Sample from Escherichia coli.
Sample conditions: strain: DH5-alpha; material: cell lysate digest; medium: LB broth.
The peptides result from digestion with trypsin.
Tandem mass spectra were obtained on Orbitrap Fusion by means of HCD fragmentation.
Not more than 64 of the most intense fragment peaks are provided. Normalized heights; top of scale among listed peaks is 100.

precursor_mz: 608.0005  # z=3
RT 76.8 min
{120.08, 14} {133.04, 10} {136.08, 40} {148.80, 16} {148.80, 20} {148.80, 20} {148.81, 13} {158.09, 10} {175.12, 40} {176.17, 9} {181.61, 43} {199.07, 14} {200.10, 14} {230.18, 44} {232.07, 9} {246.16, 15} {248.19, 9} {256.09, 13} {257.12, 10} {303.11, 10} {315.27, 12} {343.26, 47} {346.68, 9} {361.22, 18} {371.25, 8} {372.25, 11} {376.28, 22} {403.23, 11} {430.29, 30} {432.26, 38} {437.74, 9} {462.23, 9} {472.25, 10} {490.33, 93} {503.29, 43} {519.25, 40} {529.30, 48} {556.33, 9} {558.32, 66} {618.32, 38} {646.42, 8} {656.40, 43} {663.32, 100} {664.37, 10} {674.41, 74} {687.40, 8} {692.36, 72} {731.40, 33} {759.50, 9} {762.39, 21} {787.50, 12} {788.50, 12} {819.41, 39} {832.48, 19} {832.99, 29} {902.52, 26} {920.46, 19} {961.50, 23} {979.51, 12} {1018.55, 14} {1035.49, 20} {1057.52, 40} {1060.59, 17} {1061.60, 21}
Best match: (+229.16)-IFPSIDTGVC(+57.02)AASVR 99%
Elemental formula: C77[13C]4H133N20[15N]O24S; Precursor mass error: +7.6 ppm; Cleavages seen: 11 of 14; Source protein: Thiol peroxidase (tpx, P0A864); Observed mass: 1820.980 Da
Peak labels:
  175.12 y(1)
  361.22 y(3)
  432.26 y(4)
  503.29 y(5)
  663.32 y(6)
  762.39 y(7)
  819.41 y(8)
  920.46 y(9)
  1035.49 y(10)
  490.33 b(2)
  674.41 b(4)
  787.50 b(5)
  902.52 b(6)
  1060.59 b(8)
  158.09 y(1)-NH3
  656.40 b(4)-H2O
  759.50 a(5)
  232.07 internal C(+57.02)A
  303.11 internal C(+57.02)AA
  120.08 immonium F
  133.04 immonium C(cam)
  788.50 b(5) M+1
  1061.60 b(8) M+1